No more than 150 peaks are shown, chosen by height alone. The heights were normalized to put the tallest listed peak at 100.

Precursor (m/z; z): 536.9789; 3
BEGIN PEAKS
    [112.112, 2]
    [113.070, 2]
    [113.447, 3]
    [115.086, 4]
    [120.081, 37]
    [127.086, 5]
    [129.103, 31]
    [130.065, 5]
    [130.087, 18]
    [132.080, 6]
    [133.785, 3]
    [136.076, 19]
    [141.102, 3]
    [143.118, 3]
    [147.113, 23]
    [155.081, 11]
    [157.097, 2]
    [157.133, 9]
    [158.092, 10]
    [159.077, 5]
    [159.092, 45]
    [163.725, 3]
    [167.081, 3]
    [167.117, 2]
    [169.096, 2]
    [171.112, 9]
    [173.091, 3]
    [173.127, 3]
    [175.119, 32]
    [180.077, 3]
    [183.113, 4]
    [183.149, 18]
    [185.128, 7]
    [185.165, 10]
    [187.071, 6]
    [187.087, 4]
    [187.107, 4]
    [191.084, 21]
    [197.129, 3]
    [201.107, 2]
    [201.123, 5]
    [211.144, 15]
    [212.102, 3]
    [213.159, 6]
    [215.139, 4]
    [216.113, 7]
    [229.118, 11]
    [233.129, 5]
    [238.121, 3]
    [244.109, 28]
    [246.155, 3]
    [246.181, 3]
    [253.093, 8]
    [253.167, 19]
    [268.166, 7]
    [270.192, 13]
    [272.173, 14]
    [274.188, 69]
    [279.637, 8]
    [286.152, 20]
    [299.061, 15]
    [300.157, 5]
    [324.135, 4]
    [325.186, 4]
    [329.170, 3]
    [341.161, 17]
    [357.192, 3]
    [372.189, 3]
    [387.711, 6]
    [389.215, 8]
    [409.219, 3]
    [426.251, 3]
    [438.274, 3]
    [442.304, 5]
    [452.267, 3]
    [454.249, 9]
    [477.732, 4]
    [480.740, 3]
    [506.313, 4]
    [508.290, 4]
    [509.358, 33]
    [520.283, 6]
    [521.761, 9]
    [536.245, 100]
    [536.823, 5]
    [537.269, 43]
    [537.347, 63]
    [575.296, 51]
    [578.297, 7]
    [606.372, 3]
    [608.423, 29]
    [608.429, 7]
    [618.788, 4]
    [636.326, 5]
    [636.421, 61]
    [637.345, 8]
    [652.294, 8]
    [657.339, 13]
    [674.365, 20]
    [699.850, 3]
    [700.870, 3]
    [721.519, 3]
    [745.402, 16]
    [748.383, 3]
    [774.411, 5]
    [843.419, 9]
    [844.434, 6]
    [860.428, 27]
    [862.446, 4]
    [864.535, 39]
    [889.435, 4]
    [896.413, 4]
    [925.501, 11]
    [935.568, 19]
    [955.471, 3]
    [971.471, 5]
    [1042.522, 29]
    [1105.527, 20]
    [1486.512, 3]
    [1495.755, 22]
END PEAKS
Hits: {"LRPLGVIDAVWDVR": 0.99}
Modified residues: none | Formula: C74H121N21O19 | Monoisotopic mass: 1607.9148 Da | Precursor mass error: +0.1 ppm | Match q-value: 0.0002 | Protein match: CDP-glycerol:poly(Glycerophosphate) glycerophosphotransferase (tagF1, A0ABY3Z5T2) | Position in protein: 459-472
Fragment ions:
175.119 → y_1 +R
274.188 → y_2 +V
389.215 → y_3 +D
575.296 → y_4 +W
674.365 → y_5 +V
745.402 → y_6 +A
860.428 → y_7 +D
270.192 → b_2 +LR
636.421 → b_6
864.535 → b_8 +ID
935.568 → b_9 +A
158.092 → y_1-NH3
372.189 → y_3-NH3
279.637 → y_4-NH3++
657.339 → y_5-NH3
329.170 → y_5-NH3++
253.167 → b_2-NH3
127.086 → b_2-NH3++
608.423 → a_6
268.166 → PLG internal
300.157 → IDA internal
357.192 → AVW internal
159.092 → W immonium

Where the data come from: The sample comes from Streptomyces rimosus subsp. rimosus. Conditions of this sample: material: cells. The peptides come from proteins digested with trypsin. Source instrument: Q Exactive HF. The software merged each recognised isotope cluster into one peak at charge 1.